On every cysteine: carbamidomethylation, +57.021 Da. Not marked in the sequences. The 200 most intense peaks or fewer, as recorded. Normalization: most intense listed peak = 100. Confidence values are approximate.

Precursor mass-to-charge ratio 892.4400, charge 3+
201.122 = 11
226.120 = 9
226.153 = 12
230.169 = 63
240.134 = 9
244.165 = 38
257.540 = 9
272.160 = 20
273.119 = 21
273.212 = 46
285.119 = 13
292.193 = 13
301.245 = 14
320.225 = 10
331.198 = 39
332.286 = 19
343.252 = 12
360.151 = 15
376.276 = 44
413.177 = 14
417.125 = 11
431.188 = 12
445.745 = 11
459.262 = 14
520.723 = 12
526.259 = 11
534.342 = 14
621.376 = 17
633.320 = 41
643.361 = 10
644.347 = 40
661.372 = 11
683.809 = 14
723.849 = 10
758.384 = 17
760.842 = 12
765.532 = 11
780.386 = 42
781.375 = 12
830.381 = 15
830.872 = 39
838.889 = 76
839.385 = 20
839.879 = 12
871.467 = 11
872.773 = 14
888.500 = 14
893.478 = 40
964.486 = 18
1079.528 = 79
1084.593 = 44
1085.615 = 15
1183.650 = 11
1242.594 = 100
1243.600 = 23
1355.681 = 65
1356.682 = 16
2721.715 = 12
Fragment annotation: {"244.165": "y_2 +PK", "331.198": "y_3 +S", "459.262": "y_4 +Q", "633.320": "y_6 +SS", "780.386": "y_7 +F", "1079.528": "y_10 +DAL", "1242.594": "y_11 +Y", "1355.681": "y_12 +L", "226.153": "y_2-H2O", "272.160": "internal SAL", "273.119": "internal SGQ", "360.151": "internal SGQS", "1243.600": "y_11 isotope", "1356.682": "y_12 isotope"}
Potential peptides:
1) VVETFAN[Deamidated]KSGQSALYDALFSSQSPK	45%
2) VVETFANKSGQ[Deamidated]SALYDALFSSQSPK	40%
3) VVETFANKSGQSALYDALFSSQSPK as its M+1 isotope	5%
Neutral mass: 2674.298 Da

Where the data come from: This sample is of Homo sapiens origin. Sample conditions: material: lung tissue; clinical group: adjacent non-tumor lung; method: label-free LC-MS/MS, Q Exactive, basic reversed-phase fractionation; fraction: bRPLC fraction 06. Which fragmentation method? HCD.